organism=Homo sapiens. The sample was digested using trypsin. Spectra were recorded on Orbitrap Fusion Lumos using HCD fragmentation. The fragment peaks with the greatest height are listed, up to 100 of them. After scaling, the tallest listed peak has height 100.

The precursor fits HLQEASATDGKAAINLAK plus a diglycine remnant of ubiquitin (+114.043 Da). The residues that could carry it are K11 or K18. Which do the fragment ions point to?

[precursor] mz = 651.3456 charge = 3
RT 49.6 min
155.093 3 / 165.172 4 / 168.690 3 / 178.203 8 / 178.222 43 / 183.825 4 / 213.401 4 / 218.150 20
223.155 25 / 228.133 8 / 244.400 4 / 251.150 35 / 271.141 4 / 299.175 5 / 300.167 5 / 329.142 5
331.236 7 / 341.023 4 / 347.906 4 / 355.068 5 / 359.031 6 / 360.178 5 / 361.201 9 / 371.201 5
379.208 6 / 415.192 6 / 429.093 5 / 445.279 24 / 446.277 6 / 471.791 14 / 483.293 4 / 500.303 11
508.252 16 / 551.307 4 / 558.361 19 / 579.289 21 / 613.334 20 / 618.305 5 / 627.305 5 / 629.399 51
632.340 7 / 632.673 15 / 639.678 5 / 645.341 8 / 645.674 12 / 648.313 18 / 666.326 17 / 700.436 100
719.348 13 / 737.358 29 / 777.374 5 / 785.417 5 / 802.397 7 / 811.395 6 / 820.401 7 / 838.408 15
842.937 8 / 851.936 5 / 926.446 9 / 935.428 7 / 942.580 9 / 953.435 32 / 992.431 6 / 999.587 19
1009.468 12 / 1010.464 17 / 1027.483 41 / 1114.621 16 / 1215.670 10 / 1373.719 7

It sits on K11: HLQEASATDGK(+114.04)AAINLAK. Putting the modification on K11 matches y2 at 218.150, y6 at 629.399 and y7 at 700.436; putting it on K18 does not.

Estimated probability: 99%
Fragment assignments:
mz,ion
700.44,y7
629.40,y6
251.15,b2
953.44,b9
737.36,b7
223.16,a2
445.28,y4
579.29,b5
218.15,y2
999.59,y9
558.36,y5
648.31,b6-18
666.33,b6
1010.46,b10
508.25,b4
1114.62,y10
838.41,b8
471.79,y8^2
719.35,b7-18
645.67,precursor-17^3
500.30,y9^2
1215.67,y11
942.58,y8
361.20,b3-18
228.13,internal-IN
645.34,precursor-18^3
842.94,y16-17^2
331.24,y3
820.40,b8-18
935.43,b9-18
802.40,b15-18^2
415.19,internal-DGK(+114.04)
379.21,b3
811.40,b15^2
300.17,internal-GK(+114.04)
360.18,b7-18^2